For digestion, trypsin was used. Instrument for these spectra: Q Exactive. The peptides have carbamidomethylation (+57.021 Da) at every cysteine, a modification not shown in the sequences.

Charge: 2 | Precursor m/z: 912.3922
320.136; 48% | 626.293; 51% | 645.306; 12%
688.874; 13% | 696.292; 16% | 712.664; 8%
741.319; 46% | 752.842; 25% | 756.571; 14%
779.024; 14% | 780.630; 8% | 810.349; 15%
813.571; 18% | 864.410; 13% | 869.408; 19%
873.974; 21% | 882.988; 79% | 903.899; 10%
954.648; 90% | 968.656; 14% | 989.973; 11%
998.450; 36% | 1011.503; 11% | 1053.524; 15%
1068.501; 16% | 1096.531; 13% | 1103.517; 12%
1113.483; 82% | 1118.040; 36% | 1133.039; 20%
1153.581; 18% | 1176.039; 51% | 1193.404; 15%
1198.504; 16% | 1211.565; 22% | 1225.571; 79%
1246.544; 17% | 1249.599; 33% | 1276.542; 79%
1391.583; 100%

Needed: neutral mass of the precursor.
The expression (m/z − 1.00728) × 2 evaluates to 1822.770 Da.

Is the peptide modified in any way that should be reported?
Negative.

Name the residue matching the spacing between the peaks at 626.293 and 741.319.
A gap of 115.026 fits aspartate (D), residue mass 115.027.

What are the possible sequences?
#1 GFDLDYDEKDSSYNR (prob. 0.99)

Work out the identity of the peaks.
626.293  y5
741.319  y6
869.408  y7
998.450  y8
1113.483  y9
1276.542  y10
1391.583  y11
696.292  y11++
752.842  y12++
810.349  y13++
1198.504  b10